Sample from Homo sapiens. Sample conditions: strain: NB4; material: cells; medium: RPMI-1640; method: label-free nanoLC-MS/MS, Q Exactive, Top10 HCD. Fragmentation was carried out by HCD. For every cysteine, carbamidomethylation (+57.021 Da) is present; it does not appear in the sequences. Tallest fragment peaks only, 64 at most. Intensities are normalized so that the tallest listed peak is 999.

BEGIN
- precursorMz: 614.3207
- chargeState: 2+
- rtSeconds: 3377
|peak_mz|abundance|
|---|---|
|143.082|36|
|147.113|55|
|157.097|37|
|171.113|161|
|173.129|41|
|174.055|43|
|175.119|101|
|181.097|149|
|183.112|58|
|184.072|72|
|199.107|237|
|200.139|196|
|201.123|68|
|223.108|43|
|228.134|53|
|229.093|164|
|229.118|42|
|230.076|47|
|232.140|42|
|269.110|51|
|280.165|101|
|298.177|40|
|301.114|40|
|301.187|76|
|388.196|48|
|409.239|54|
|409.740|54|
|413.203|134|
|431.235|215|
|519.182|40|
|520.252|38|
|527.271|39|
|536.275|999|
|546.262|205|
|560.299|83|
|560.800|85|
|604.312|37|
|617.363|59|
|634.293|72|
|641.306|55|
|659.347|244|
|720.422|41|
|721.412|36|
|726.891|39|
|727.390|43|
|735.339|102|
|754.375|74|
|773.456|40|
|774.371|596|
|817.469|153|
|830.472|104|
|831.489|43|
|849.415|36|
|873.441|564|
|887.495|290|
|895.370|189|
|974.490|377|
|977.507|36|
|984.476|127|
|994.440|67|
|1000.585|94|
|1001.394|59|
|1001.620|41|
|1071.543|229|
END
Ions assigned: 175.119 y1 +R, 232.140 y2 +G, 431.235 y4 +AQ, 546.262 y5 +D, 659.347 y6 +L, 774.371 y7 +D, 873.441 y8 +V, 974.490 y9 +T, 1071.543 y10 +P, 536.275 y10^2, 157.097 b2 +GV, 527.271 y10-H2O^2, 171.113 int PT-CO, 173.129 int TV-CO, 181.097 int PT-H2O, 183.112 int TV-H2O, 199.107 int PT, 201.123 int TV, 229.118 int DL, 280.165 int VPT-H2O, 298.177 int VPT, 413.203 int PTVD
Putative peptide: GVPTVDLDAQGR
Certainty: firm, 99%
Molecular formula: C51H86N16O19 | Protein: RNA helicase aquarius (AQR, O60306) | Species: Homo sapiens | Precursor neutral mass: 1226.627 Da | Residues the ladder does not order: G1-V2, A9-Q10